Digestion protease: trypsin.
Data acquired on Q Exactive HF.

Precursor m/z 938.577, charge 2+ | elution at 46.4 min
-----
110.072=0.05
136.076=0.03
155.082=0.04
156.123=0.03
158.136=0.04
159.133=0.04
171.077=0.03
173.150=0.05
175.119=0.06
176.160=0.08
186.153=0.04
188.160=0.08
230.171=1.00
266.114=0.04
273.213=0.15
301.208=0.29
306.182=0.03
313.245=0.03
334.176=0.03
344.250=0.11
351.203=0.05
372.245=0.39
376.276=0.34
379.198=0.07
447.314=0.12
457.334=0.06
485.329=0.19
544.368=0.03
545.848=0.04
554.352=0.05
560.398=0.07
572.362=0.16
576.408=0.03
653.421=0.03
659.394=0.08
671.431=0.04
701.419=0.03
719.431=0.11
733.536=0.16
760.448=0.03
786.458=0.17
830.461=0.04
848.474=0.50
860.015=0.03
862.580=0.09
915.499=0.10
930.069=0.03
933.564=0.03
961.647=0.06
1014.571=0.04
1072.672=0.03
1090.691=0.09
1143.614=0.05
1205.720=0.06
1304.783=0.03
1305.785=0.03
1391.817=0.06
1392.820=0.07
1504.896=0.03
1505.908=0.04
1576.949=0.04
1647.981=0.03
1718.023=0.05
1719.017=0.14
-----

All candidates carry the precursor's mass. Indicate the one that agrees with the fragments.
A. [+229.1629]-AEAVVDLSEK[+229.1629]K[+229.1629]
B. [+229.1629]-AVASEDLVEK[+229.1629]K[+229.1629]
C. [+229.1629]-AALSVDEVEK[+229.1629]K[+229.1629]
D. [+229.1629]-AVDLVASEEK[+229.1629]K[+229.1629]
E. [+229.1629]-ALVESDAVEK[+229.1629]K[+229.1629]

Which one? C, [+229.1629]-AALSVDEVEK[+229.1629]K[+229.1629]. Compare the matched b and y ions: 6 for A, 8 for B, 19 for C, 6 for D and 8 for E.

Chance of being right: 99%
Explained peaks: 376.276 [y1]; 733.536 [y2]; 862.580 [y3]; 961.647 [y4]; 1090.691 [y5]; 545.848 [y5++]; 1205.720 [y6]; 1304.783 [y7]; 1391.817 [y8]; 1504.896 [y9]; 301.208 [b1]; 372.245 [b2]; 485.329 [b3]; 572.362 [b4]; 671.431 [b5]; 786.458 [b6]; 915.499 [b7]; 1014.571 [b8]; 1143.614 [b9]; 1072.672 [y5-H2O]; 554.352 [b4-H2O]; 653.421 [b5-H2O]; 273.213 [a1]; 344.250 [a2]; 457.334 [a3]; 544.368 [a4]; 930.069 [precursor-NH3++]; 230.171 [cleaved tag]; 1305.785 [y7 isotope]; 1392.820 [y8 isotope]; 1505.908 [y9 isotope]